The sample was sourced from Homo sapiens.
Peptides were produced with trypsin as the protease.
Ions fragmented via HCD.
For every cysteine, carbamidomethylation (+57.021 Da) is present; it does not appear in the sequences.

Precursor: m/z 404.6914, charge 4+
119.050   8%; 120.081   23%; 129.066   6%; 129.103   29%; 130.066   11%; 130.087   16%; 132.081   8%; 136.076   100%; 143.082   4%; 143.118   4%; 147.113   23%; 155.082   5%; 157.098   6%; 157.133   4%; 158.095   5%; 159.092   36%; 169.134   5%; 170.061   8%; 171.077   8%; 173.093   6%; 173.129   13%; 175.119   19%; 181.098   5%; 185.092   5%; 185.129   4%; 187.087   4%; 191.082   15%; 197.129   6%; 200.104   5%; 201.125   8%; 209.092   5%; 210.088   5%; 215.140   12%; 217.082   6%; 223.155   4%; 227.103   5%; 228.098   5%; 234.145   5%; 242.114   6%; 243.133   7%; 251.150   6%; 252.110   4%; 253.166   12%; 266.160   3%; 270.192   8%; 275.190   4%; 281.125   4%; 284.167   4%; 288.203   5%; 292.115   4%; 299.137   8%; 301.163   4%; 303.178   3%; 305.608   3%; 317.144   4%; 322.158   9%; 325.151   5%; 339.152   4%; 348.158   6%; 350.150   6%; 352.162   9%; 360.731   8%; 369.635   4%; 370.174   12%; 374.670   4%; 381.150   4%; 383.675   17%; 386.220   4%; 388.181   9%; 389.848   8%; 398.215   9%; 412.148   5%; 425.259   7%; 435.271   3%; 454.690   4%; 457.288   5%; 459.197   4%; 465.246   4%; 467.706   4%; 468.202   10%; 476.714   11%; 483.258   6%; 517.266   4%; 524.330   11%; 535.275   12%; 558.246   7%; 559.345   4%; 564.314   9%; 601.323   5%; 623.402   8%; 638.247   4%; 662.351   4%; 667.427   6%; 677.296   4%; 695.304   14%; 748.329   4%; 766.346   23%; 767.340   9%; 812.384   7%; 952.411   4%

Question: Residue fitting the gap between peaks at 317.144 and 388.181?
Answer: Gap: 71.037 | Match: alanine (A) | Residue mass: 71.037

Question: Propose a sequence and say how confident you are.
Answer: AGSTALYWACHGGHK - 0.99

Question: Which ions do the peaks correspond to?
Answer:
147.113: y1
284.167: y2
398.215: y4
535.275: y5
695.304: y6
348.158: y6++
766.346: y7
383.675: y7++
952.411: y8
476.714: y8++
558.246: y9++
129.066: b2
317.144: b4
388.181: b5
129.103: y1-H2O
130.087: y1-NH3
266.160: y2-H2O
468.202: y8-NH3++
299.137: b4-H2O
370.174: b5-H2O
483.258: b6-H2O
252.110: internal-HGG
136.076: Y immonium
159.092: W immonium

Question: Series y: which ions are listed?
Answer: y1, y2, y4, y5, y6, y7, y8 and y9.

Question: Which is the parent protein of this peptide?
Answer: Osteoclast-stimulating factor 1 (OSTF1, Q92882), residues 105 to 119.

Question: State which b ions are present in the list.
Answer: b2, b4 and b5.

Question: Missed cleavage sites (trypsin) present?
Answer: No missed sites.